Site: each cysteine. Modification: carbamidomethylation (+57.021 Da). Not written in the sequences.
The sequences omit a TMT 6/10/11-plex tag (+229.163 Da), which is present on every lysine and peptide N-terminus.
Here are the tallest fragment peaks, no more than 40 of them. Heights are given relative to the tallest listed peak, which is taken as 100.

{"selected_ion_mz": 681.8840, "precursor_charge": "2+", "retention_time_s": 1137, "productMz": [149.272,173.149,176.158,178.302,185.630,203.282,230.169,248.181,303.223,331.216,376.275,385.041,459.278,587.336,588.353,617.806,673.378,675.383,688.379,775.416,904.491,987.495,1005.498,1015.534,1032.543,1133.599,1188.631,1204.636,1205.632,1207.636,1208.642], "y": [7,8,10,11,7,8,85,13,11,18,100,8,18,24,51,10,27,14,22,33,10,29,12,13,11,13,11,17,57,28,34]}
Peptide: TQQTSPDK (99%)
Molecular formula: C52[13C]8H101N13[15N]2O20
Calculated monoisotopic mass: 1361.7556 Da
Precursor error: -1.6 ppm
Share of listed intensity explained: 65%
Precursor neutral mass: 1361.753 Da
Peak identities: 230.169 [intact tag] | 303.223 [a1] | 331.216 [b1] | 376.275 [y1] | 459.278 [b2] | 587.336 [b3] | 588.353 [y3] | 673.378 [prec-NH3^2] | 675.383 [y4] | 688.379 [b4] | 775.416 [b5] | 904.491 [y6] | 987.495 [b7] | 1015.534 [y7-NH3] | 1032.543 [y7]

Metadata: The study's record names Homo sapiens and Mus musculus. Peptides were generated by digestion with trypsin. Acquired with HCD fragmentation.